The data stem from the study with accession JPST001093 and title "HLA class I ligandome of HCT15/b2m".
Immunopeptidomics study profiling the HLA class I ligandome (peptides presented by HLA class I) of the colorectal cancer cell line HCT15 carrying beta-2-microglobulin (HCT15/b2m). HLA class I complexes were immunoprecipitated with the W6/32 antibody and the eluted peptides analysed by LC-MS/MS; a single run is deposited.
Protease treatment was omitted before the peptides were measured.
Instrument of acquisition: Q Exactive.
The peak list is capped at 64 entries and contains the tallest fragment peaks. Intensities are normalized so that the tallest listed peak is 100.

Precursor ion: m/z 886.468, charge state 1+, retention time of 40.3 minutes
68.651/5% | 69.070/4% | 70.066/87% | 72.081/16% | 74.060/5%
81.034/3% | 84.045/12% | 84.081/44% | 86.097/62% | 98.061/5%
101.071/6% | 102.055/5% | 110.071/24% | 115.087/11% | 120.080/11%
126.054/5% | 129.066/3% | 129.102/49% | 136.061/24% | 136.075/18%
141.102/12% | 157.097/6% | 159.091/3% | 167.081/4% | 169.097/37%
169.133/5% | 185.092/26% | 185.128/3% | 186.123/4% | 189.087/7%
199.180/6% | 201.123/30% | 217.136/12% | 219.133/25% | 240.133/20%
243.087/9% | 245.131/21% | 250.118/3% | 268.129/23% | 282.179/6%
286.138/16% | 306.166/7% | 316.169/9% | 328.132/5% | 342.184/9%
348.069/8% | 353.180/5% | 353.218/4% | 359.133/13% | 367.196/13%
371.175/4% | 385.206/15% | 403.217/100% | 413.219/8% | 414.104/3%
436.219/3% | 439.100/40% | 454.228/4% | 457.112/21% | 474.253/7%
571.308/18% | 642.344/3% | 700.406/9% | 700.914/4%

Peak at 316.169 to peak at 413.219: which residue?
The spacing of 97.050 matches proline (P), whose residue mass is 97.053.

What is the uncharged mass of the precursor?
885.461 Da. Working: subtract the proton mass 1.00728 from the m/z, then multiply by 1.

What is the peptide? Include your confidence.
  LMAPAPSTV: high

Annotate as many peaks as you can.
* 403.217 = y4
* 70.066 = imm(P)
* 86.097 = imm(L/I)
* 201.123 = y2-H2O
* 219.133 = y2
* 268.129 = PST-H2O internal
* 245.131 = b2
* 240.133 = APA internal
* 571.308 = y6
* 286.138 = PST internal
* 72.081 = imm(V)
* 385.206 = y4-H2O
* 217.136 = a2
* 316.169 = b3
* 413.219 = b4
* 474.253 = y5
* 306.166 = y3
* 74.060 = imm(T)
* 353.180 = PAPS internal
* 371.175 = MAPA internal
* 454.228 = PAPST internal
* 642.344 = y7

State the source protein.
Krueppel-like factor 10 (KLF10, Q13118), residues 109 to 117.

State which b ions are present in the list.
b2, b3 and b4.

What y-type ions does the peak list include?
y2, y3, y4, y5, y6 and y7.